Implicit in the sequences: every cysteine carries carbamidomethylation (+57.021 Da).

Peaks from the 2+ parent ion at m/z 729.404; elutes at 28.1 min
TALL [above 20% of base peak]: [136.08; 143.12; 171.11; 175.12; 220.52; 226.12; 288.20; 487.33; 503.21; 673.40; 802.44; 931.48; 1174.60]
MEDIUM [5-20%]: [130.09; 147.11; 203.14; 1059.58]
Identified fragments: y1 175.12; y4 487.33; y6 673.40; y7 802.44; y8 931.48; y9 1059.58; y10 1174.60; b2 171.11; a2 143.12
Best match: GILDKEEADAIKR
Certainty: 99%
Alternatives: none found
Chemical formula: C62H108N18O22 | Matched intensity: 55% | Bonds covered: 8 of 12 | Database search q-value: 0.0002 | Organism: Equus caballus | Measured neutral mass: 1456.793 Da

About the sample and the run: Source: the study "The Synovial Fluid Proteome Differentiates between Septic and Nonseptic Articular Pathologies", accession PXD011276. The sample under study is from Equus caballus. Experimental condition: material: synovial fluid; health: osteochondrosis; extract: ProteoMiner low-abundance protein enrichment, on-bead tryptic digest. The proteins were cleaved with trypsin. Spectra from Q Exactive.